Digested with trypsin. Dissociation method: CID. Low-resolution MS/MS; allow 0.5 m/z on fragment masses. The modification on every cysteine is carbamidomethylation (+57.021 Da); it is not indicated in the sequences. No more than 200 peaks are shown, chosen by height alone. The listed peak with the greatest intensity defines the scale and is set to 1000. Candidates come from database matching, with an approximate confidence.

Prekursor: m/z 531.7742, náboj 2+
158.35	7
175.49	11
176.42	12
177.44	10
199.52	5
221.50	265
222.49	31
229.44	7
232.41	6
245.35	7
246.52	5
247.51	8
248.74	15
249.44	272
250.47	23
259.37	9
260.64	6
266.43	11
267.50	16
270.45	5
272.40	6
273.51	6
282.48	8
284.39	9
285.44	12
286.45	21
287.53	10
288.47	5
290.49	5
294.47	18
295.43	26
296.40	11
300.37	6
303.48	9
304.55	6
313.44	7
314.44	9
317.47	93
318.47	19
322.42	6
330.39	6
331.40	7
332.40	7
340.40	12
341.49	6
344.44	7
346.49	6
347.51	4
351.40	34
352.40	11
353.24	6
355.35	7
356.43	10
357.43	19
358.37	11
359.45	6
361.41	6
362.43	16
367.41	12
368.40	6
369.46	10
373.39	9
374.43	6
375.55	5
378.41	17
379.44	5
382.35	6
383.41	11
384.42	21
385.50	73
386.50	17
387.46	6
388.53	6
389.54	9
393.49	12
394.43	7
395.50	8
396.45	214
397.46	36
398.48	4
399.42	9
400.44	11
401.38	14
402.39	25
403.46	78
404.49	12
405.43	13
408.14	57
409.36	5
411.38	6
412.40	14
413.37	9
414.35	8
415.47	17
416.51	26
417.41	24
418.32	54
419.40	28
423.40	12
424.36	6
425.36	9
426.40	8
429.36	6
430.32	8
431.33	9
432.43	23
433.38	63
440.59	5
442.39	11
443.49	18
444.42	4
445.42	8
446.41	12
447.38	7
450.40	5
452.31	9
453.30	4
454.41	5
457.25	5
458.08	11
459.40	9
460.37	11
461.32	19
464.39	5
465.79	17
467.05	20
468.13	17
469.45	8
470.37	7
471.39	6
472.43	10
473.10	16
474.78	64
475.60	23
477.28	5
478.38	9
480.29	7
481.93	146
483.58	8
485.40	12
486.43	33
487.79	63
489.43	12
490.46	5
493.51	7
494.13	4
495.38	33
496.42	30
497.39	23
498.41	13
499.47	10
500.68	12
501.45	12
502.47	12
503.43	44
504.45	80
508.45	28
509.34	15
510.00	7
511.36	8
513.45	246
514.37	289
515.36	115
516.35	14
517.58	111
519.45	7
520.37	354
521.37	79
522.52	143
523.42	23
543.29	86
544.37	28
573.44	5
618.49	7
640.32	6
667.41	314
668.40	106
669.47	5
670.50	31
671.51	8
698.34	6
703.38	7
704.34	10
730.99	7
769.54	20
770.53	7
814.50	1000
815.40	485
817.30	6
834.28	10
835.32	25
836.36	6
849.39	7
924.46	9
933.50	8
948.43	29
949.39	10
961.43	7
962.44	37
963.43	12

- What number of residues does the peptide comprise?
  Length: 8 residues.

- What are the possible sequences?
  TFFFPTFR
Estimated probability: 0.98

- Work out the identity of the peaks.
    520.37 y4
  667.41 y5
  814.50 y6
  396.45 b3
  543.29 b4
  397.46 b3 isotope
  521.37 y4 isotope
  544.37 b4 isotope
  668.40 y5 isotope
  815.40 y6 isotope

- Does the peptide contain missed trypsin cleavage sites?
  No missed cleavages.